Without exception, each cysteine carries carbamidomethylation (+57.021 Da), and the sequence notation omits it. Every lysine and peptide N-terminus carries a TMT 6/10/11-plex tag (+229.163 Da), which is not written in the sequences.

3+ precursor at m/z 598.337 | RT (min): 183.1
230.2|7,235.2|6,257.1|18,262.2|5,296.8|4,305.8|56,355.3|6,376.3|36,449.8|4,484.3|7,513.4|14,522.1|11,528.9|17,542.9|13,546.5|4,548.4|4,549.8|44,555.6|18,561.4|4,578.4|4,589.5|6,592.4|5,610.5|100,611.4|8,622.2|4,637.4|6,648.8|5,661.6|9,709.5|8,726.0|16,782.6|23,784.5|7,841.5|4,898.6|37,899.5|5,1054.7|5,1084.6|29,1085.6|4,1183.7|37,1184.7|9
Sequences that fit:
  MYIFGGWVPHK (confident)
Calculated mass: 1791.9900 Da; Share of listed intensity explained: 65%; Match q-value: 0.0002; Protein match: Host cell factor 2 (HCFC2, Q9Y5Z7); Location: 257-267; Species: Homo sapiens
Ion assignments: {"y1": 376.3, "y2": 513.4, "y2^2+": 257.1, "y3": 610.5, "y3^2+": 305.8, "y4^2+": 355.3, "b3": 637.4, "b4": 784.5, "b5": 841.5, "b6": 898.6, "b6^2+": 449.8, "b7": 1084.6, "b7^2+": 542.9, "b8": 1183.7, "y3 M+1": 611.4, "b6 M+1": 899.5, "b7 M+1": 1085.6, "b8 M+1": 1184.7}

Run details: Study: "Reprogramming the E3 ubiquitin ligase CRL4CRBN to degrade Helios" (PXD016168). The sample originates from Homo sapiens. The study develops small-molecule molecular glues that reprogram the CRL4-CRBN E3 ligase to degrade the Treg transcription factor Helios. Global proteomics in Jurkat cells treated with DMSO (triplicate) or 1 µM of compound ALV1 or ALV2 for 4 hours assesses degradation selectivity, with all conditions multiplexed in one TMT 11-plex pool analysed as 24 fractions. Recorded for this sample: run type: fraction series; strain: Jurkat; material: cells; health: T-cell acute lymphoblastic leukemia cell line; time: 4 hours; tmt channels: vehicle (DMSO) x3, ALV1 1 µM, ALV2 1 µM; fraction: 20. The peptides come from proteins digested with trypsin. The peptide ions were fragmented by CID; the mass spectrometer was Orbitrap Fusion Lumos. Fragment m/z values are accurate only to about 0.5.